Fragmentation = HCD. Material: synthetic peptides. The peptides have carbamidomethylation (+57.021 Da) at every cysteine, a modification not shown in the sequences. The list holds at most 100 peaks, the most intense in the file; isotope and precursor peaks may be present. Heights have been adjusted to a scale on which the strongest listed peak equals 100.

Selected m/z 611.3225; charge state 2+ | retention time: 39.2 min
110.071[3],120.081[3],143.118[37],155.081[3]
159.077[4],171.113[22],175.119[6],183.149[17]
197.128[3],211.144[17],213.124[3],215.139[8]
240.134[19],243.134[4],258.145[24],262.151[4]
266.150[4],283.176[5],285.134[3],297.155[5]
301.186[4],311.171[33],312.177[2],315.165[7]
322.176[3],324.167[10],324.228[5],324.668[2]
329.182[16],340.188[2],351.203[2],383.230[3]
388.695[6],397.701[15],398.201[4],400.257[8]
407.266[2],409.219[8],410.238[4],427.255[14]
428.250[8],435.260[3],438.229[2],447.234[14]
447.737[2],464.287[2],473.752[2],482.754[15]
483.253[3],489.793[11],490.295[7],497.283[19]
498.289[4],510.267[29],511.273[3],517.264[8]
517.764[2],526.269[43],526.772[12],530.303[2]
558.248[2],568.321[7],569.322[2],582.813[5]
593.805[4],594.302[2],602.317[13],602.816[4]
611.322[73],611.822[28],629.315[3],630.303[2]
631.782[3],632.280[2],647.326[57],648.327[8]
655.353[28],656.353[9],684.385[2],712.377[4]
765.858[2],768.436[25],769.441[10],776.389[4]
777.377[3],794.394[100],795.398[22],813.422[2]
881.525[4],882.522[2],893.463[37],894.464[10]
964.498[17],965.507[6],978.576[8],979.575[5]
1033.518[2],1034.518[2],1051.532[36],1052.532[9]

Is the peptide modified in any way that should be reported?
No.

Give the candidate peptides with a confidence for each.
1. GLSAVFHTFSR, very strong

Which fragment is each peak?
* 110.071 = imm H
* 120.081 = imm F
* 143.118 = a2
* 159.077 = internal-SA
* 171.113 = b2
* 175.119 = y1
* 240.134 = b3-H2O
* 258.145 = b3
* 262.151 = y2
* 285.134 = internal-FH
* 301.186 = a4
* 311.171 = b4-H2O
* 312.177 = b4-H2O isotope
* 315.165 = y5-H2O++
* 324.167 = y5++
* 324.668 = y5++ isotope
* 329.182 = b4
* 388.695 = y6-H2O++
* 397.701 = y6++
* 398.201 = y6++ isotope
* 400.257 = a5
* 409.219 = y3
* 410.238 = b5-H2O
* 428.250 = b5
* 438.229 = y7-H2O++
* 447.234 = y7++
* 447.737 = y7++ isotope
* 473.752 = y8-H2O++
* 482.754 = y8++
* 483.253 = y8++ isotope
* 510.267 = y4
* 511.273 = y4 isotope
* 517.264 = y9-H2O++
* 517.764 = y9-H2O++ isotope
* 526.269 = y9++
* 526.772 = y9++ isotope
* 582.813 = y10++
* 602.317 = prec-H2O++
* 602.816 = prec-H2O++ isotope
* 611.322 = prec++
* 611.822 = prec++ isotope
* 629.315 = y5-H2O
* 630.303 = y5-NH3
* 647.326 = y5
* 648.327 = y5 isotope
* 684.385 = a7
* 712.377 = b7
* 776.389 = y6-H2O
* 794.394 = y6
* 795.398 = y6 isotope
* 813.422 = b8
* 893.463 = y7
* 894.464 = y7 isotope
* 964.498 = y8
* 965.507 = y8 isotope
* 1033.518 = y9-H2O
* 1034.518 = y9-H2O isotope
* 1051.532 = y9
* 1052.532 = y9 isotope

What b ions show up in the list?
b2, b3, b4, b5, b7 and b8.

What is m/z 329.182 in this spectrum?
m/z 329.182 represents b4, namely the first 4 residues (GLSA), charge 1+.

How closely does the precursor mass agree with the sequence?
Theory gives m/z 611.3224; the error is then +0.2 ppm.